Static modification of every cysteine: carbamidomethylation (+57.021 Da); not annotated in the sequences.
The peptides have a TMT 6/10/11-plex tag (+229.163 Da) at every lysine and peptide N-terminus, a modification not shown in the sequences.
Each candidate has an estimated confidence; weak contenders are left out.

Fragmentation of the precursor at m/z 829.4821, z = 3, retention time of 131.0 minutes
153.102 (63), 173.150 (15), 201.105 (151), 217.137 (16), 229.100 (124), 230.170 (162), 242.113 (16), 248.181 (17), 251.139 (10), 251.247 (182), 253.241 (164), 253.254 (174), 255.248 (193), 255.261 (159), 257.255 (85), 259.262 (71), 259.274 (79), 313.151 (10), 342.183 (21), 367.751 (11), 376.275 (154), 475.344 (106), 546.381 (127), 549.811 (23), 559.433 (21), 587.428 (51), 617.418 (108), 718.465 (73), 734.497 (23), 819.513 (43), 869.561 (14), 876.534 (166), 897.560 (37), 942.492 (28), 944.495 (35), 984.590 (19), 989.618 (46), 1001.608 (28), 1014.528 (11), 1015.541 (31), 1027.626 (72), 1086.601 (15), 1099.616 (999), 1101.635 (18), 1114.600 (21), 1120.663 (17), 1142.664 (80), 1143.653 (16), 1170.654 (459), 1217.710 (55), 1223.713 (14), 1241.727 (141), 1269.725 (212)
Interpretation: KFYSDAVPMIGTTAAVK
Est. probability: 99%
PTMs: only the fixed ones; Elemental formula: C106[13C]12H191N22[15N]3O30S; Error: +0.9 ppm; Explained intensity: 69%; Cleavages seen: 16 of 16; Organism: Mytilus galloprovincialis; Precursor neutral mass: 2485.424 Da; Order not shown by the fragments: none
Marked peaks:
mz,ion
201.105,int PM-CO
229.100,int PM
230.170,whole tag
342.183,int PMI
367.751,b2++
376.275,y1
475.344,y2
546.381,y3
559.433,a1
587.428,b1
617.418,y4
718.465,y5
734.497,b2
819.513,y6
869.561,a3
876.534,y7
897.560,b3
984.590,b4
989.618,y8
1099.616,b5
1120.663,y9
1142.664,a6
1170.654,b6
1217.710,y10
1241.727,a7
1269.725,b7

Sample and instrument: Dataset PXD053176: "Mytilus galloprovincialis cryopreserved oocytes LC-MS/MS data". Source organism: Mytilus galloprovincialis. Recorded for this sample: material: oocytes; multiplexed conditions: seawater control, DMSO 1.5 M, ethylene glycol 1.5 M, each cryoprotectant with flash freezing or monitored slow freezing; fraction: 7. Proteins were subjected to digestion with trypsin. Acquired on LTQ Orbitrap Elite.